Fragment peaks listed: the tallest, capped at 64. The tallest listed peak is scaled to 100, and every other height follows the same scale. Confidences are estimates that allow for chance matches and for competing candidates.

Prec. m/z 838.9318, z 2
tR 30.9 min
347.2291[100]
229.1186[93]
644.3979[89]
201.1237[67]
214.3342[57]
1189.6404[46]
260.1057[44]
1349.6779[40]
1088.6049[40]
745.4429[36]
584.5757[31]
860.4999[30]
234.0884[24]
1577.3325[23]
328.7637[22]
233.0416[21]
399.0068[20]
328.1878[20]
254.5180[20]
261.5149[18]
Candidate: EVVC(cam)TTQNTPTVK(lac)K
Match confidence: 75%
Next best: EVVC(cam)TTQNTPTVKK(lac) (prob. 10%)
Organism: Homo sapiens; Neutral mass: 1675.849 Da
Peak annotations, assuming the first: 201.1237 a2; 229.1186 b2; 260.1057 VC(cam) internal; 328.1878 b3; 347.2291 y2; 644.3979 y5; 745.4429 y6; 1088.6049 y9; 1189.6404 y10; 1349.6779 y11

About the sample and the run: The sample material stems from Homo sapiens. Experimental condition: strain: HepG2; material: cells; health: hepatoblastoma; genotype: SIRT1 knockout; extract: lysine lactylation peptide enrichment (pan anti-Kla). The proteins had been digested by trypsin. Acquisition details: instrument Q Exactive HF, fragmentation HCD.